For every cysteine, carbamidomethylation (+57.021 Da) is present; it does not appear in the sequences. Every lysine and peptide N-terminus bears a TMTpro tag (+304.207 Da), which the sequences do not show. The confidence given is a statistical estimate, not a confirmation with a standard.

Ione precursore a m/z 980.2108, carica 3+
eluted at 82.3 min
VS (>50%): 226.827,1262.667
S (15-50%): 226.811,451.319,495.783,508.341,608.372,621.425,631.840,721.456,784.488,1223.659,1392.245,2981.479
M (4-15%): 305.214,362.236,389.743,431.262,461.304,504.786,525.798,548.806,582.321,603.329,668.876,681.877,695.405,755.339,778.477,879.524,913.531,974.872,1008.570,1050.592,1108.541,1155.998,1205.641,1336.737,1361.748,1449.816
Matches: {"GVFIGTESQIIQVPDHEYLGK": "almost certain, 99%"}
PTMs: only the fixed ones | Molecular formula: C122[13C]14H214N28[15N]4O39 | Theoretical neutral mass: 2937.6097 Da | Mass error: +0.3 ppm | Intensity explained: 57% | Cleavages seen: 18 of 20 | Source protein: DNA polymerase I (polA, Q6MPP6) | Location: 357-377 | Observed mass: 2937.611 Da | Order not shown by the fragments: S8-Q9, P14-D15
Fragment matches: 305.214 [whole tag], 362.236 [b1], 451.319 [y1], 461.304 [b2], 508.341 [y2], 525.798 [y6 2+], 608.372 [b3], 621.425 [y3], 631.840 [y8 2+], 721.456 [b4], 755.339 [int. PDHEYL], 778.477 [b5], 784.488 [y4], 879.524 [b6], 913.531 [y5], 1008.570 [b7], 1050.592 [y6], 1205.641 [b9-H2O], 1223.659 [b9], 1262.667 [y8], 1336.737 [b10], 1361.748 [y9], 1449.816 [b11]

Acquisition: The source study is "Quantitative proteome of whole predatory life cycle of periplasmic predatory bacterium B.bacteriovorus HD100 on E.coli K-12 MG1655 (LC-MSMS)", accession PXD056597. Sample: Bdellovibrio bacteriovorus HD100. Recorded for this sample: strain: HD100 and K-12 MG1655; material: cell pellet; genotype: wild type; medium: Ca/HEPES buffer. Enzyme: trypsin. The mass spectrometer used for acquisition was Orbitrap Fusion Lumos.